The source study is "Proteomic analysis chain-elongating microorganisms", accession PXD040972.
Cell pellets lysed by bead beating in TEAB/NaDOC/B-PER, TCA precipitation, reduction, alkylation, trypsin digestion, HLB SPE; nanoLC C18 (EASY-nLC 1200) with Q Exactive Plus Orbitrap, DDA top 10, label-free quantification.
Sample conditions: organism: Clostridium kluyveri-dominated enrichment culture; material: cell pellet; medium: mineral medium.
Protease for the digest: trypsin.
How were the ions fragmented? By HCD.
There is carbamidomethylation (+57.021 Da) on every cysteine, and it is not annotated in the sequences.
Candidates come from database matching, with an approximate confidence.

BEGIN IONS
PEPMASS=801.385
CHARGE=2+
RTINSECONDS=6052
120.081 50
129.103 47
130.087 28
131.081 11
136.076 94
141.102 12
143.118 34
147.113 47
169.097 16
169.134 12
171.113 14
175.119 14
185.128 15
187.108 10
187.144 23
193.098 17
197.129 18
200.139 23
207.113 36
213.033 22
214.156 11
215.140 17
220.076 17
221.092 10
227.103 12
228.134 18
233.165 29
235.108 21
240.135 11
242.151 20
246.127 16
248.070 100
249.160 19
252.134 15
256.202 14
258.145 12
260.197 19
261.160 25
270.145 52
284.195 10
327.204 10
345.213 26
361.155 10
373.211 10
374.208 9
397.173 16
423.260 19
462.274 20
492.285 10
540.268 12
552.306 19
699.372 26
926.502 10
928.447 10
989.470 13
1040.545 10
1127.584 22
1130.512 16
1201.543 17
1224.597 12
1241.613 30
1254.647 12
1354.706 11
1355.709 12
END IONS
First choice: SCINSNNLFEYLK
Match confidence: near certain
Mods: only the fixed ones
Molecular formula: C70H108N18O23S
Monoisotopic mass: 1600.7555 Da
Cleavages seen: 10 of 12
Fragment matches: imm. F = 120.081, y1-H2O = 129.103, y1-NH3 = 130.087, imm. Y = 136.076, y1 = 147.113, a2 = 220.076, b2 = 248.070, y2 = 260.197, b3 = 361.155, y3 = 423.260, y4 = 552.306, y5 = 699.372, y7 = 926.502, y8 = 1040.545, y9 = 1127.584, y10-NH3 = 1224.597, y10 = 1241.613, y11 = 1354.706, y11 M+1 = 1355.709